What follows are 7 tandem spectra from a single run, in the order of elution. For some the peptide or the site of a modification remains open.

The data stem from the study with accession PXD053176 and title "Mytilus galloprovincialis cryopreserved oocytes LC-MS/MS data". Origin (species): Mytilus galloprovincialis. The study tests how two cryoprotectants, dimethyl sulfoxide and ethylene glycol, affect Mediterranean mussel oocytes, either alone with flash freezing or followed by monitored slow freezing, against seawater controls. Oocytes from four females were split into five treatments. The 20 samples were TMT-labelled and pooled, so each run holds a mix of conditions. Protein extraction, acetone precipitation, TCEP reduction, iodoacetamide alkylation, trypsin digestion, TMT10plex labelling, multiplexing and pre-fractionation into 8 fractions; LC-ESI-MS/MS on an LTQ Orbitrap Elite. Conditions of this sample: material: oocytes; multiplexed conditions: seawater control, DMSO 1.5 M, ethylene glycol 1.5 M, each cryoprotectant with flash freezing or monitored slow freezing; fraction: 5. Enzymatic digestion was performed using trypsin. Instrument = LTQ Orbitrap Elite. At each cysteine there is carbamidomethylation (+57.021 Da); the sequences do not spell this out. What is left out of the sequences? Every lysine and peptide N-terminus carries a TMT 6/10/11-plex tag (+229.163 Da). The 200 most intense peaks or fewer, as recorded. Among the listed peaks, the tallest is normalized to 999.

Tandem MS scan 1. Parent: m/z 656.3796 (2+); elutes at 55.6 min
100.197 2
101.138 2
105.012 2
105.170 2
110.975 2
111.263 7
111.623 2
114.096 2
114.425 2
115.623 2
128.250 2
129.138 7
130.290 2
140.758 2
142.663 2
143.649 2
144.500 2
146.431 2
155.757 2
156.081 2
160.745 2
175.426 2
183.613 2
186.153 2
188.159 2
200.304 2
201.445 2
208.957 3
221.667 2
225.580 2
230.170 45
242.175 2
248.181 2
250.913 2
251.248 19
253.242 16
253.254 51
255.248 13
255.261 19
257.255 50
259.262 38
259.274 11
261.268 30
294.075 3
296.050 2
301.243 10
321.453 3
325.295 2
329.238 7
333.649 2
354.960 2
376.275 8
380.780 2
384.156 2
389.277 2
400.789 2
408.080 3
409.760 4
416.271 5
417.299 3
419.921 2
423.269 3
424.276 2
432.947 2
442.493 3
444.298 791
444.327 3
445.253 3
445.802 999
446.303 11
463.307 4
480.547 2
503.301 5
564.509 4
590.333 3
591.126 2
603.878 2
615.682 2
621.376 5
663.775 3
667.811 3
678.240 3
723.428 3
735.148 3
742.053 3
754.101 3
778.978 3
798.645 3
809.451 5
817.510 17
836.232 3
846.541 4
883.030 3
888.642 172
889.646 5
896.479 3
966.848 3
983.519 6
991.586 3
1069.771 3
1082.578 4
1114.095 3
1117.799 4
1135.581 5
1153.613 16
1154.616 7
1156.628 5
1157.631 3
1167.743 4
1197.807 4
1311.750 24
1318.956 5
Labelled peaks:
tag reporter 129.138
cleaved tag 230.170
a1 301.243
b1 329.238
y1 376.275
b2 416.271
y2 463.307
b3 503.301
b4 590.333
y4 621.376
y6 809.451
y7 896.479
y8 983.519
precursor 1311.750
Assignment: VSSSTGTSK
Reliability: low
Competing matches: none close

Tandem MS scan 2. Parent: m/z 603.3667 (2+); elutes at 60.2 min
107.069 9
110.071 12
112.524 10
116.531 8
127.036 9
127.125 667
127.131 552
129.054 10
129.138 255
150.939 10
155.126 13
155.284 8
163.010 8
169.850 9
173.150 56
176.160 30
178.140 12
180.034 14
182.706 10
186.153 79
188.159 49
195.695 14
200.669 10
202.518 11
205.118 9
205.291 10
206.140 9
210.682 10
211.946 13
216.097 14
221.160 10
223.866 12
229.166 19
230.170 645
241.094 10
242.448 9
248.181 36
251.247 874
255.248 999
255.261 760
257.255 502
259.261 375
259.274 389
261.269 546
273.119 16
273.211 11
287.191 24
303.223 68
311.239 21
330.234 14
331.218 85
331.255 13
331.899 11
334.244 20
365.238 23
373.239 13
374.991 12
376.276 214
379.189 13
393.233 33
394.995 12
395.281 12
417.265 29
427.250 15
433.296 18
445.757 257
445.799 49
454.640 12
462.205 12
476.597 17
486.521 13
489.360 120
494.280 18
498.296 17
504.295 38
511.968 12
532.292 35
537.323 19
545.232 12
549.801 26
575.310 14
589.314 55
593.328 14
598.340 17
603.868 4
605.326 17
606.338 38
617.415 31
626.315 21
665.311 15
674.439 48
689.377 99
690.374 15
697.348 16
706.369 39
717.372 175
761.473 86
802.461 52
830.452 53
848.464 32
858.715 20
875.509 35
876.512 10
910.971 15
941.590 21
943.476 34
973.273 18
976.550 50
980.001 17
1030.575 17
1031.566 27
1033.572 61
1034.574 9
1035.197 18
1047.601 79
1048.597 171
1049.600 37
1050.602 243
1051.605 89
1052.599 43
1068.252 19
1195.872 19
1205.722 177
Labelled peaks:
tag reporter 127.125
tag reporter 127.131
tag reporter 129.138
cleaved tag 230.170
a1 303.223
b1 331.218
y1 376.276
a2 417.265
b2-H2O 427.250
y2 489.360
a3 504.295
b3 532.292
b4 589.314
y3 617.415
y4 674.439
a5 689.377
b5 717.372
y5 761.473
a6 802.461
b6 830.452
y6 875.509
y6 13C 876.512
precursor 1205.722
Assignment: TNSGQLK
Reliability: fairly high
Competing matches: none close

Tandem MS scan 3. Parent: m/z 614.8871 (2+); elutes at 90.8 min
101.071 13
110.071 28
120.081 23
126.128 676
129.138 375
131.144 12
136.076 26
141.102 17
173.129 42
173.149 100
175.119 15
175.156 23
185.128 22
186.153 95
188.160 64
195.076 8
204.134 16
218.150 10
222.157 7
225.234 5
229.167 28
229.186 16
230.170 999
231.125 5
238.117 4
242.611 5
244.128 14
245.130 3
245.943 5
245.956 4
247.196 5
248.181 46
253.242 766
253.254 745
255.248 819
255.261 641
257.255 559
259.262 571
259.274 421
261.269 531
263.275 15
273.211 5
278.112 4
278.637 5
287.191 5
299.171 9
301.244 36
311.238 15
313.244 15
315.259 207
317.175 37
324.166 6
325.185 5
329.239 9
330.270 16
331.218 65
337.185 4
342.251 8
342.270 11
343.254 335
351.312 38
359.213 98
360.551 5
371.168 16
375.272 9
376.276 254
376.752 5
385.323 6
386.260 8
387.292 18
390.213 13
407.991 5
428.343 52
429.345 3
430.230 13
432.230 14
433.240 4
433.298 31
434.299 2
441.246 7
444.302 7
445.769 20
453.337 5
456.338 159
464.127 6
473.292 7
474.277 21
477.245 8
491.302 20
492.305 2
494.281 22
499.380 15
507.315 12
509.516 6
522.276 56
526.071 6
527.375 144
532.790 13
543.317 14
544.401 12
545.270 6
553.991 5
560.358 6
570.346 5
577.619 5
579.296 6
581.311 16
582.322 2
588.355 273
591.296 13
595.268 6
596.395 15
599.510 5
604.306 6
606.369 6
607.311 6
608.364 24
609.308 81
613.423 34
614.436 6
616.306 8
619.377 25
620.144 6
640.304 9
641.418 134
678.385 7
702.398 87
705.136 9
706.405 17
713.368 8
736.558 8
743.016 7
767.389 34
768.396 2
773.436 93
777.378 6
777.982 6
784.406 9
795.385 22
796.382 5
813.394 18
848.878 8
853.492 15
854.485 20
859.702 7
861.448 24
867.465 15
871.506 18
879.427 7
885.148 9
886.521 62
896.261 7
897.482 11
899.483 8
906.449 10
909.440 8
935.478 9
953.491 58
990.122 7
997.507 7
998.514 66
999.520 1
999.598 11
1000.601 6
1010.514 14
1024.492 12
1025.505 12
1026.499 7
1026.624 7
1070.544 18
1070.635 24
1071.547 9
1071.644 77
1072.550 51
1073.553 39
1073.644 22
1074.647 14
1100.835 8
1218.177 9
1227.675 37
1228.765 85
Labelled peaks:
tag reporter 126.128
tag reporter 129.138
tag reporter 131.144
cleaved tag 230.170
a1 315.259
b1 343.254
y1 376.276
a2 428.343
a2 13C 429.345
b2 456.338
y2-H2O 473.292
y2-NH3 474.277
y2 491.302
y2 13C 492.305
a3 499.380
b3 527.375
y3-H2O 570.346
y3 588.355
precursor-NH3++ 606.369
a4 613.423
b4 641.418
y4 702.398
y5 773.436
b6 853.492
y6 886.521
precursor 1228.765
Assignment: LIANPDK
Reliability: high
Competing matches: none close

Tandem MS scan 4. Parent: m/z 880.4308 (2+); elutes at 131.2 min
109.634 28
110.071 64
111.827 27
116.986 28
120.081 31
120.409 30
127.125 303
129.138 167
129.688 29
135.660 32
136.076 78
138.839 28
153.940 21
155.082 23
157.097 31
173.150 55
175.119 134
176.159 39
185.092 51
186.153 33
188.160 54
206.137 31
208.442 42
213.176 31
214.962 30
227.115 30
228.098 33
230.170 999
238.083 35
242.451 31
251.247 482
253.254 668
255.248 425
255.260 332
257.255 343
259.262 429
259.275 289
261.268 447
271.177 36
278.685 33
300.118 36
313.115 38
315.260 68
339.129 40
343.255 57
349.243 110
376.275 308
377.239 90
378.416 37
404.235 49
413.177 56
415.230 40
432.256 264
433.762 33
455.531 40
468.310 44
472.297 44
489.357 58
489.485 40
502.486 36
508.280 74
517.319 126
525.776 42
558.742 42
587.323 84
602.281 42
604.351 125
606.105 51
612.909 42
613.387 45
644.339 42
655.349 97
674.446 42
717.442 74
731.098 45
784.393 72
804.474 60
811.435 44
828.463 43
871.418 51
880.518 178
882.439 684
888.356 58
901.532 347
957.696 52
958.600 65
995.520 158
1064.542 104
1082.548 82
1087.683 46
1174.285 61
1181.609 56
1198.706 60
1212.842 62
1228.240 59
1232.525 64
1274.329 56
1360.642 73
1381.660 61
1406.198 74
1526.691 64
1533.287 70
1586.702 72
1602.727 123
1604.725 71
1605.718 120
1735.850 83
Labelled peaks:
immonium F 120.081
tag reporter 127.125
tag reporter 129.138
y1 175.119
cleaved tag 230.170
y2-NH3 271.177
a1 349.243
b1 377.239
y4-NH3 415.230
y4 432.256
b2 508.280
y6 644.339
b3 655.349
b4 784.393
b5 871.418
Assignment: FMFESASSPDSGLR
Reliability: fairly high
Competing matches: none close

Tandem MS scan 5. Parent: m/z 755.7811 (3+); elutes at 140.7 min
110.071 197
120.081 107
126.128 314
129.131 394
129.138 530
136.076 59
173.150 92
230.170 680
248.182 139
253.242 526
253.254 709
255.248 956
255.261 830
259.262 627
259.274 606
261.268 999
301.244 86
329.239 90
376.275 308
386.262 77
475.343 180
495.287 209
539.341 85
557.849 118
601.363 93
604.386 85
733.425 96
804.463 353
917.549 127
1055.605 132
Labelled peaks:
immonium F 120.081
tag reporter 126.128
tag reporter 129.131
tag reporter 129.138
cleaved tag 230.170
a1 301.244
b1 329.239
y1 376.275
y2 475.343
b6++ 557.849
b7++ 601.363
y3 604.386
y4 733.425
y5 804.463
y6 917.549
Assignment: VLEKGESFIAEEVK
Reliability: high
Competing matches: none close

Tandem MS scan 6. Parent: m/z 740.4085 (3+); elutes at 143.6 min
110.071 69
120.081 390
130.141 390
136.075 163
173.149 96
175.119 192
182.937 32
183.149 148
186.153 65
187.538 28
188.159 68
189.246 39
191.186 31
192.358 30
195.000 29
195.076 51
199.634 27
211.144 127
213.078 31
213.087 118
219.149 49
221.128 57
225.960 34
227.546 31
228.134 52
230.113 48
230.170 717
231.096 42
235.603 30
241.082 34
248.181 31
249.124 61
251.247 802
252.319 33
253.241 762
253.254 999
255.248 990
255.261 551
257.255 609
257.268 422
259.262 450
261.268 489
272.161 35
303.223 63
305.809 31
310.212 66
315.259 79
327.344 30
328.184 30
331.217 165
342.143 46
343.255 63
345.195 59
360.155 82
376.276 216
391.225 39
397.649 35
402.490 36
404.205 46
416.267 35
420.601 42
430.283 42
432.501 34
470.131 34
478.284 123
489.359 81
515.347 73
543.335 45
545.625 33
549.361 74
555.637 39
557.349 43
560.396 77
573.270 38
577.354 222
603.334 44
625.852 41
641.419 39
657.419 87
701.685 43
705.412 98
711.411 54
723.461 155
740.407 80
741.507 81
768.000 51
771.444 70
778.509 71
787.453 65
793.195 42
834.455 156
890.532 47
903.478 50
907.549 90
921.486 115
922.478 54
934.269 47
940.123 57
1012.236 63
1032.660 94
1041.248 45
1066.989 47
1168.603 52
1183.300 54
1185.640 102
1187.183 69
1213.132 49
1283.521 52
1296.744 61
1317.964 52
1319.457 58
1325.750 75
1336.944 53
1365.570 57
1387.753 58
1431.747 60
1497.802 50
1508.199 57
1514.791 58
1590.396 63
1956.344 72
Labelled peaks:
immonium F 120.081
tag reporter 130.141
immonium Y 136.075
y1 175.119
cleaved tag 230.170
a1 303.223
b1 331.217
b2 478.284
y2-NH3 515.347
a3 549.361
b3 577.354
b4 705.412
precursor+++ 740.407
y4 778.509
b5 834.455
y5-NH3 890.532
b6-H2O 903.478
y5 907.549
b6 921.486
y7-NH3 1168.603
y7 1185.640
y10 1514.791
Assignment: TFVQESIYDEFVKR
Reliability: high
Competing matches: none close

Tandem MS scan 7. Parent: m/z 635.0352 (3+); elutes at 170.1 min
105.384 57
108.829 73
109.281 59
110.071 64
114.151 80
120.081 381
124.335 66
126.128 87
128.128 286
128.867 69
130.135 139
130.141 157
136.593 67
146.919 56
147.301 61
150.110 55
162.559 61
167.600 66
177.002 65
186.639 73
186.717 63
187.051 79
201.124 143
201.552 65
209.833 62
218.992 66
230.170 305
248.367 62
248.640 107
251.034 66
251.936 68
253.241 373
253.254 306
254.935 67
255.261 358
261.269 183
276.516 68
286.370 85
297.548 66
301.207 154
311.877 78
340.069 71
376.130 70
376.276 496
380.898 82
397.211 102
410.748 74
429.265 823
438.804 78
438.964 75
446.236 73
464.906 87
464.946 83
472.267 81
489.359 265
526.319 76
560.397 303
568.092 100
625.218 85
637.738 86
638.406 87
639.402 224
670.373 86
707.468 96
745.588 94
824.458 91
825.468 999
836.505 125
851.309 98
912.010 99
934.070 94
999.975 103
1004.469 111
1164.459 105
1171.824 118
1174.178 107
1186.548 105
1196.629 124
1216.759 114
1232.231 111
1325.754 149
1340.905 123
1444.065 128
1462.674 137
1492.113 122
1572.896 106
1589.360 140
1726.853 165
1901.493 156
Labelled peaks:
immonium F 120.081
tag reporter 126.128
tag reporter 128.128
tag reporter 130.135
tag reporter 130.141
cleaved tag 230.170
b1 301.207
y1 376.276
b2 429.265
y2 489.359
b3 526.319
y3 560.397
b4 639.402
y4 707.468
b6 825.468
y5 836.505
b9 1196.629
Assignment: AQPLADIEEFALK
Reliability: high
Competing matches: none close